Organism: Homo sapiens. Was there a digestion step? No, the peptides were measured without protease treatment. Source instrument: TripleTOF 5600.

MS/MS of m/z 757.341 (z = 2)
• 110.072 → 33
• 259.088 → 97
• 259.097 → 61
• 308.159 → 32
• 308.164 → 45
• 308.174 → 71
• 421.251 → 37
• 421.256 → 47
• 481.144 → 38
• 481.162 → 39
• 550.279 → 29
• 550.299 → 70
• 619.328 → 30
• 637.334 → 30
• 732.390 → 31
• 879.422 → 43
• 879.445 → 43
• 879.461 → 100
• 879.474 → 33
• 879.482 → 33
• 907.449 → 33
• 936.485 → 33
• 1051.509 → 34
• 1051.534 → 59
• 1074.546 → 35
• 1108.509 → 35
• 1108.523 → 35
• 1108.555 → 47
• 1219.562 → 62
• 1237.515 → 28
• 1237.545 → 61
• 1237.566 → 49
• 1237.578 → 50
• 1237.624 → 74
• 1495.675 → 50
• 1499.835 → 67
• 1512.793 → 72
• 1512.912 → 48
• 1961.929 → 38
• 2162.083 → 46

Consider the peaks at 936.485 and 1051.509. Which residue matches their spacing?
It works out to 115.024, which fits aspartate (D) (residue mass 115.027).

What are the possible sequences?
AVHLESLEGDGEEE
Certainty: very high, 99%

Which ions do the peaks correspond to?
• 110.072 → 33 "immonium H"
• 259.088 → 97 "y2-H2O"
• 259.097 → 61 "?"
• 308.159 → 32 "?"
• 308.164 → 45 "?"
• 308.174 → 71 "b3"
• 421.251 → 37 "?"
• 421.256 → 47 "b4"
• 481.144 → 38 "?"
• 481.162 → 39 "?"
• 550.279 → 29 "?"
• 550.299 → 70 "b5"
• 619.328 → 30 "b6-H2O"
• 637.334 → 30 "b6"
• 732.390 → 31 "?"
• 879.422 → 43 "?"
• 879.445 → 43 "?"
• 879.461 → 100 "b8"
• 879.474 → 33 "?"
• 879.482 → 33 "?"
• 907.449 → 33 "?"
• 936.485 → 33 "b9"
• 1051.509 → 34 "b10"
• 1051.534 → 59 "?"
• 1074.546 → 35 "?"
• 1108.509 → 35 "?"
• 1108.523 → 35 "b11"
• 1108.555 → 47 "?"
• 1219.562 → 62 "b12-H2O"
• 1237.515 → 28 "?"
• 1237.545 → 61 "?"
• 1237.566 → 49 "b12"
• 1237.578 → 50 "?"
• 1237.624 → 74 "?"
• 1495.675 → 50 "?"
• 1499.835 → 67 "?"
• 1512.793 → 72 "?"
• 1512.912 → 48 "?"
• 1961.929 → 38 "?"
• 2162.083 → 46 "?"

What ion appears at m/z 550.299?
The peak at m/z 550.299 is b5: the first 5 residues (AVHLE), charge 1+.

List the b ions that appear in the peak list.
b3, b4, b5, b6, b8, b9, b10, b11 and b12.